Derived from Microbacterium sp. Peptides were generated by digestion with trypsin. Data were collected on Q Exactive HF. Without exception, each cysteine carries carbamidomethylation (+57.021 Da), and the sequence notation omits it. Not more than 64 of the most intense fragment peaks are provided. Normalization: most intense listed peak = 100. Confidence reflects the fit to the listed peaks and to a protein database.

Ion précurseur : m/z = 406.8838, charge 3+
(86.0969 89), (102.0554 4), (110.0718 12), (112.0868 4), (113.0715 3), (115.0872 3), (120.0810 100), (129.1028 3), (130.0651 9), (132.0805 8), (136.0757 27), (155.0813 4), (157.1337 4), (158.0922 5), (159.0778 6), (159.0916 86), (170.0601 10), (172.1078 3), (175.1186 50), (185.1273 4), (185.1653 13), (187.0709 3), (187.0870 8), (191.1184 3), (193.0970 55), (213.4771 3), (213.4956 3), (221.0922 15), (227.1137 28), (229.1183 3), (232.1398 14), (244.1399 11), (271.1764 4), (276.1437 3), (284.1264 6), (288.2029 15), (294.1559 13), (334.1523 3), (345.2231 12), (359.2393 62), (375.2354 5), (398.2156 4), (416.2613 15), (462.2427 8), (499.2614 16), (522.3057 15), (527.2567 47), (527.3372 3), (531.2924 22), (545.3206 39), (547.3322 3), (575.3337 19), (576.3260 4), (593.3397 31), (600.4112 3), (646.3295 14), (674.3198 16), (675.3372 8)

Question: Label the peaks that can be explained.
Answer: 175.1186 = y1, 288.2029 = y2, 359.2393 = y3, 545.3206 = y4, 244.1399 = b2, 398.2156 = b4, 527.2567 = b5, 674.3198 = b6, 158.0922 = y1-NH3, 271.1764 = y2-NH3, 227.1137 = b2-NH3, 499.2614 = a5, 646.3295 = a6, 155.0813 = internal PG, 157.1337 = internal AL-CO, 159.0778 = internal GE-CO, 185.1273 = internal AL, 187.0709 = internal GE, 334.1523 = internal FW, 86.0969 = Imm-L/I, 102.0554 = Imm-E, 112.0868 = Imm-R-NH3, 120.0810 = Imm-F, 159.0916 = Imm-W

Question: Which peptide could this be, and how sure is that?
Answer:
#1 SRPGEFWALR 0.99